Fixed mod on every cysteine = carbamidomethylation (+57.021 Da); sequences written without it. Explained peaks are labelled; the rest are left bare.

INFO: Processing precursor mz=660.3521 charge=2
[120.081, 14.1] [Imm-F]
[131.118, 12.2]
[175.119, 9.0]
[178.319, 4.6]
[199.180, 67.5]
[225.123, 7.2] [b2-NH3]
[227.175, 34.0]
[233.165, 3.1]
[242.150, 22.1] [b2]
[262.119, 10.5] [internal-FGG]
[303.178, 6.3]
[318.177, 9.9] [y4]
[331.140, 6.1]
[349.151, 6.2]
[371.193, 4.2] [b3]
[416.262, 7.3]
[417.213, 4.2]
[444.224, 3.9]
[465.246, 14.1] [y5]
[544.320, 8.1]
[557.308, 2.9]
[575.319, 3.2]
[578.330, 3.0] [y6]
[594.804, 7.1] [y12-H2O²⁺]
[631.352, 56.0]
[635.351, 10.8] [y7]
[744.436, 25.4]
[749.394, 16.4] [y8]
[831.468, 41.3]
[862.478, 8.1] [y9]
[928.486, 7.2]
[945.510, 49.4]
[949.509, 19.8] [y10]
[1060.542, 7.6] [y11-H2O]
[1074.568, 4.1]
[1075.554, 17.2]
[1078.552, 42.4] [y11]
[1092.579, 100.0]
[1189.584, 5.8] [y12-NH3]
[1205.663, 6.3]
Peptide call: LQESLNGLFGGGK (prob. 99%)
PTMs: none
Elemental formula: C58H94N16O19
Theoretical neutral mass: 1318.6881 Da
Error: +1.2 ppm
Matched intensity: 29%
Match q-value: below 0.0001
Likely co-fragmented peptide: IIFNSISQLQR (2+), giving 175.119 y1, 227.175 b2, 303.178 y2, 416.262 y3, 544.320 y4, 575.319 b5, 631.352 y5, 744.436 y6, 831.468 y7, 945.510 y8, 1092.579 y9, 1205.663 y10

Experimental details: Recorded for this sample: organism: Homo sapiens; method: Orbitrap Fusion Lumos, trypsin digest, EThcD. Digestion enzyme: trypsin. Fragmentation mode: HCD.